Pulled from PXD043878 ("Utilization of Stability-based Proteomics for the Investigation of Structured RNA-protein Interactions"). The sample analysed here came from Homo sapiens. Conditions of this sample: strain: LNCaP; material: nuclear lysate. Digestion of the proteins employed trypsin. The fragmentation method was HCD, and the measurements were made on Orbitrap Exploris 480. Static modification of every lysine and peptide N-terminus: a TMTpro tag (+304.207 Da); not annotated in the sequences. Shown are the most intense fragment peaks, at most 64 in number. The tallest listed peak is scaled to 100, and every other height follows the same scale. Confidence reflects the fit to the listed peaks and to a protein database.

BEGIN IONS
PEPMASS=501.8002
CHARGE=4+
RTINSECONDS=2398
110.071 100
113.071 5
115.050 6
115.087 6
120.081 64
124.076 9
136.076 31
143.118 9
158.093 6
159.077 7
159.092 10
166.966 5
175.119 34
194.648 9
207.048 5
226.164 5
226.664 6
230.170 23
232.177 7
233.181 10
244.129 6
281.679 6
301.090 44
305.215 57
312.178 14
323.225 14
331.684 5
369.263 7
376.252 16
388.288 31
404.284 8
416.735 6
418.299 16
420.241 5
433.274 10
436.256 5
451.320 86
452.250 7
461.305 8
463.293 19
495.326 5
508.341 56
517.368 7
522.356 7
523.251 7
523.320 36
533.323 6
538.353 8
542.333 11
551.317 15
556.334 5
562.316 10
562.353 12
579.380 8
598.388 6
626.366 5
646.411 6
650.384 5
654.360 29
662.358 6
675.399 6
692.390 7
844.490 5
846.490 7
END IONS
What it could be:
#1 KMGWTGGGLGK	99%
Formula: C72[13C]21H153N17[15N]6O22S
Calculated monoisotopic mass: 2003.1808 Da
Precursor error: -4.5 ppm
Intensity explained: 26%
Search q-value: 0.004
Protein match: NF-kappa-B-repressing factor (NKRF, O15226)
Protein positions: 561-571
Protein's organism: Homo sapiens
Stretches of unproven order: M2-G3, T5-G8
Peak assignments: 451.320 (y1), 305.215 (cleaved tag), 508.341 (y2), 463.293 (b3(2+)), 159.092 (imm(W)), 369.263 (b1(2+)), 692.390 (b8(2+)), 556.334 (b4(2+)), 626.366 (b6-18(2+)), 226.164 (y1(2+))